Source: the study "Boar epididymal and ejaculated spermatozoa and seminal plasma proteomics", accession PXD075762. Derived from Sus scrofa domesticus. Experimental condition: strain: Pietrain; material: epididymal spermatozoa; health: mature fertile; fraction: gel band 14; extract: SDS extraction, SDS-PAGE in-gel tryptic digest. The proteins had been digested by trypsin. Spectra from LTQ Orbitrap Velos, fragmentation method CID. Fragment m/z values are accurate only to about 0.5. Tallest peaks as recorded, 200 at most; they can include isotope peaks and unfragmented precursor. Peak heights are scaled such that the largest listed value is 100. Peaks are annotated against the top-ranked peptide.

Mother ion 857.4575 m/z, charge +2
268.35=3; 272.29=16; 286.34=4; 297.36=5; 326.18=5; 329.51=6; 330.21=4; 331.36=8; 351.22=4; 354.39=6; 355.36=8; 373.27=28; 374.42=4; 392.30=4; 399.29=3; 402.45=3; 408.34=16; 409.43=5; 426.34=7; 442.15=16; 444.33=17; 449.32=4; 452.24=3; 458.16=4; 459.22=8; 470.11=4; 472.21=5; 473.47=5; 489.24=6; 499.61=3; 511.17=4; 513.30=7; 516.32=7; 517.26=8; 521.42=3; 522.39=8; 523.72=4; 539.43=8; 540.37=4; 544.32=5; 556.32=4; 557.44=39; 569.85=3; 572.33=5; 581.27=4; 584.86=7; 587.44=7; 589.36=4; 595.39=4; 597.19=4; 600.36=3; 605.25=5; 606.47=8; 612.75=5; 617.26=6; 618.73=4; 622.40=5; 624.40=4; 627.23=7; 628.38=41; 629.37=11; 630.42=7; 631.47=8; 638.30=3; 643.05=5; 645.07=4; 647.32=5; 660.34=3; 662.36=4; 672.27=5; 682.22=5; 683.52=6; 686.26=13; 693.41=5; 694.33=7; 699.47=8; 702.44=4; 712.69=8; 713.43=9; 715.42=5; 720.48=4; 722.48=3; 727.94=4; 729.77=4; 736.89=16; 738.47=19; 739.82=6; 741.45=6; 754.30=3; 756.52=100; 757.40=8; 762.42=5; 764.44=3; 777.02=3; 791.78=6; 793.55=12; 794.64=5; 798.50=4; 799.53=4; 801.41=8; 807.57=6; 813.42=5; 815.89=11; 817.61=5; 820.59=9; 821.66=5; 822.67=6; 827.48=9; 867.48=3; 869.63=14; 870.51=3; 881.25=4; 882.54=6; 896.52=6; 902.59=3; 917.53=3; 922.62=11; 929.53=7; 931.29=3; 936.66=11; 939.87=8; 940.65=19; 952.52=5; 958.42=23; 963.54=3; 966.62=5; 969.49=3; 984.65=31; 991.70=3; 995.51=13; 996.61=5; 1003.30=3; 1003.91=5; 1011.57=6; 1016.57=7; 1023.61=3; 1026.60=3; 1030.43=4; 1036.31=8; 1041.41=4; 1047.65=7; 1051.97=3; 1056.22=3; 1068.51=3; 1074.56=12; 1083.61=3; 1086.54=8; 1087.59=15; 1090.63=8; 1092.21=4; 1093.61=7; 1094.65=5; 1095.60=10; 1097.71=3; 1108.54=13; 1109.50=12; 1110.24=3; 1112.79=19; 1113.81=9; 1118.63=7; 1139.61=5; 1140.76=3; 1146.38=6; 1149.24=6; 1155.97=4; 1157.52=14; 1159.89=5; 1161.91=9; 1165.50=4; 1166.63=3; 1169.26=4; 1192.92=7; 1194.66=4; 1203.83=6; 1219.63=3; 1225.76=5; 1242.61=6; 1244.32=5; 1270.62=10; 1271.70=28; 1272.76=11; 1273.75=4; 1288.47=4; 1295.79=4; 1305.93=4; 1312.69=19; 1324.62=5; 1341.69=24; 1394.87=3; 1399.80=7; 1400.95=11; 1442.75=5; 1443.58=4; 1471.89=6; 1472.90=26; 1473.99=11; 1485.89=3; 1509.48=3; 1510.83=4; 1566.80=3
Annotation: 272.29: y2+; 373.27: y3+; 444.33: y4+; 557.44: y5+; 628.38: y6+; 699.47: y7+; 756.52: y8+; 869.63: y9+; 984.65: y10+; 1112.79: y11+; 1225.76: y12+; 1312.69: y13+; 1472.90: y14+; 736.89: y14++; 489.24: b4+; 958.42: b8+; 1086.54: b10+; 1157.52: b11+; 1270.62: b12+; 1341.69: b13+; 1442.75: b14+; 738.47: y8-H2O+; 966.62: y10-H2O+; 1095.60: y11-NH3+; 472.21: b4-NH3+; 713.43: b6-NH3+; 827.48: b7-H2O+; 940.65: b8-H2O+; 1139.61: b11-H2O+; 702.44: a6+; 374.42: y3+ M+1; 629.37: y6+ M+1; 757.40: y8+ M+1; 870.51: y9+ M+1; 1113.81: y11+ M+1; 1140.76: b11-H2O+ M+1; 1443.58: b14+ M+1; 1473.99: y14+ M+1
Ranked matches:
#1 IQC[Carbamidomethyl]SLQDIGAALATPR (confidence 0.90)
Formula: C72H124N22O24S; Error: +7.3 ppm; Share of listed intensity explained: 40%; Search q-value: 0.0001; Measured neutral mass: 1712.900 Da